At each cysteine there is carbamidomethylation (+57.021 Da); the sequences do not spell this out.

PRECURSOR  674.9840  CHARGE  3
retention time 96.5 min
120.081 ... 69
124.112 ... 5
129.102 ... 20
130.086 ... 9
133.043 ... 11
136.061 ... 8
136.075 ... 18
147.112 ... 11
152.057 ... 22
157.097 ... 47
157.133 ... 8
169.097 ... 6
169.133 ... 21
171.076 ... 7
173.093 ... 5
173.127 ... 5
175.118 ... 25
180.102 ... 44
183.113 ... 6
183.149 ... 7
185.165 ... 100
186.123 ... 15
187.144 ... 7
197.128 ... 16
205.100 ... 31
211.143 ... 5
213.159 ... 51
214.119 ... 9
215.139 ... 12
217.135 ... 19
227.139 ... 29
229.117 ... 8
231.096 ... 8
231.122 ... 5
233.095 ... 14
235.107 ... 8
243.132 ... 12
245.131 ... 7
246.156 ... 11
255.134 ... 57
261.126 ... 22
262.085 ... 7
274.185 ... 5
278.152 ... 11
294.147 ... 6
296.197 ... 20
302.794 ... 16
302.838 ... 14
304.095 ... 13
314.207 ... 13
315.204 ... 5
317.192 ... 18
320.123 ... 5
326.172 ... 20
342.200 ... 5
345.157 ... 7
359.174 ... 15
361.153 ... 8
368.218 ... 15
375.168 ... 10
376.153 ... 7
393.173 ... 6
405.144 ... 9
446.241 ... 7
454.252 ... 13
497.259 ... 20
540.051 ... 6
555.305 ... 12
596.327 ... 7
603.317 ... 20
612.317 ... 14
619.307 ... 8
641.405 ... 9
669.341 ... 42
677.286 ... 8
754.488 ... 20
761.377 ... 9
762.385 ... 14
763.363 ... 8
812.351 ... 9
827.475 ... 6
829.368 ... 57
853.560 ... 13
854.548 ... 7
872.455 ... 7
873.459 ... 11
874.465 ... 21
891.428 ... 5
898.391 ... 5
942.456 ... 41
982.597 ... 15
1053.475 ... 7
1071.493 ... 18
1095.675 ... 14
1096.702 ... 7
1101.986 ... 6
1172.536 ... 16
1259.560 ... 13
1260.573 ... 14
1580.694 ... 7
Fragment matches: F immonium = 120.081, C(cam) immonium = 133.043, y1 = 175.118, a2 = 185.165, b2 = 213.159, y2 = 246.156, y5 2+ = 278.152, b3-H2O = 296.197, int(MGD) = 304.095, b3 = 314.207, y3 = 317.192, int(GDF) = 320.123, y7-H2O 2+ = 326.172, int(TMGD) = 405.144, y4 = 454.252, y5 = 555.305, y6 = 612.317, y7 = 669.341, y8-NH3 = 812.351, y8 = 829.368, y9 = 942.456, y10-H2O = 1053.475, y10 = 1071.493, y11 = 1172.536, y12 = 1259.560, y12 isotope = 1260.573
Candidate sequences:
  VLTMGDFSTELCGGTHAAR	near certain, 99%
Molecular formula: C84H135N25O29S2
Calculated monoisotopic mass: 2021.9299 Da
Mass error: +0.1 ppm
Bond coverage: 14 of 18
Species: Proteus mirabilis
Residues whose order the peaks leave open: V1-L2, M4-F7

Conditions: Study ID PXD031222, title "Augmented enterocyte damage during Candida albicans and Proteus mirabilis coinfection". Species listed for the study: Candida albicans and Proteus mirabilis HI4320. Conditions of this sample: strain: HI4320; medium: KBM cell culture medium; treatment: none (unconditioned medium); time: 5 h. Digestion of the proteins employed trypsin. Instrument of acquisition: Q Exactive HF.